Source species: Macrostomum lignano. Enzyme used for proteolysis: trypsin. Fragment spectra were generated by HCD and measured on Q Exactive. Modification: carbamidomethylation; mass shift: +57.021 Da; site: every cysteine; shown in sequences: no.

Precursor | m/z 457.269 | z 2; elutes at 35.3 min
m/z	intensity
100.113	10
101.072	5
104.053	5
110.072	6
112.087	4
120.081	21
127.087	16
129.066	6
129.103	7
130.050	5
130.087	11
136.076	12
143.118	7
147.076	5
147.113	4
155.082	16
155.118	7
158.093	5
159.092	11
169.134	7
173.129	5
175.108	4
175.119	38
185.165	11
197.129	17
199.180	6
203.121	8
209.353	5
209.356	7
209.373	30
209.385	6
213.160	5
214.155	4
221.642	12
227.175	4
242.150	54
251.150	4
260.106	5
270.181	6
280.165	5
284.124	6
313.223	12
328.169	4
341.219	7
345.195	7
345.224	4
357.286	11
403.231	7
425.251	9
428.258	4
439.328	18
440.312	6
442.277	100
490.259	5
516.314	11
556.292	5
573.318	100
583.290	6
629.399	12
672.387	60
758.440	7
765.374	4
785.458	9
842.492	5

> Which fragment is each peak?
101.072 → a2
104.053 → imm. M
112.087 → imm. R-NH3
129.066 → b2
158.093 → y1-NH3
169.134 → int(PV-CO)
175.119 → y1
185.165 → int(LV-CO)
197.129 → int(PV)
213.160 → int(LV)
214.155 → a3
221.642 → y4²⁺
242.150 → b3
270.181 → int(GLV)
313.223 → a4
328.169 → int(VMP)
341.219 → b4
345.224 → y3
425.251 → y4-NH3
442.277 → y4
556.292 → y5-NH3
573.318 → y5
672.387 → y6
842.492 → y8

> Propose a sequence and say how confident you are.
AGLVMPVAR, near certain, 99%

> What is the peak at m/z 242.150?
The annotation at m/z 242.150 is b3, which stands for the first 3 residues (AGL), charge 1+.

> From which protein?
Histone H2A (A0A1I8IR38), residues 25 to 33.

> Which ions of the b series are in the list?
b2, b3 and b4.